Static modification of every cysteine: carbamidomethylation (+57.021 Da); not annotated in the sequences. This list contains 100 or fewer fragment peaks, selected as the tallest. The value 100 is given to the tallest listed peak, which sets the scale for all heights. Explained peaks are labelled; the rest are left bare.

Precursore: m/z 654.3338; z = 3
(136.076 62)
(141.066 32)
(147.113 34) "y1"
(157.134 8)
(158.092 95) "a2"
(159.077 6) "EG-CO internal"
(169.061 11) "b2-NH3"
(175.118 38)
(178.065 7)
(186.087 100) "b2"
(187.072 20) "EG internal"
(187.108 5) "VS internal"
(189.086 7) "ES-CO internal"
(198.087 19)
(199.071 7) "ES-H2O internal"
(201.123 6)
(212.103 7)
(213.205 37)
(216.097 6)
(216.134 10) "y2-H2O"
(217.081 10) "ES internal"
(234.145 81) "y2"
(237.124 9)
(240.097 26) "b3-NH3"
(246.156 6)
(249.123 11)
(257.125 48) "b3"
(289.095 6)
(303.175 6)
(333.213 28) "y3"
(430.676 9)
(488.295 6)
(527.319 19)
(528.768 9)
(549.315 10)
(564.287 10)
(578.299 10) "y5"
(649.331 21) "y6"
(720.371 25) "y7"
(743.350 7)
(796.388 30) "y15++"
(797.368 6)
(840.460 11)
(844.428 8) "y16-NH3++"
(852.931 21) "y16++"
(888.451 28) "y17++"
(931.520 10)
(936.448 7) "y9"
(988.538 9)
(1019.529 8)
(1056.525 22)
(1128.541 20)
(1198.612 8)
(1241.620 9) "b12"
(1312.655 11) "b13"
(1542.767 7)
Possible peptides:
#1 NAAIIRAEGESEAANMVSK (90%)
Molecular formula: C80H137N25O30S
Calculated monoisotopic mass: 1959.9684 Da
Intensity explained: 60%
Measured neutral mass: 1959.980 Da
Order not fixed by the main ion series: N1-A2, I5-E10, S11-E12, N15-M16

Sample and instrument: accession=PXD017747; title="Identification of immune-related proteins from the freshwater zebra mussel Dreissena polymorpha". In terms of species, the sample is from Dreissena polymorpha. Protease used: trypsin. The peptides were measured on Q Exactive HF.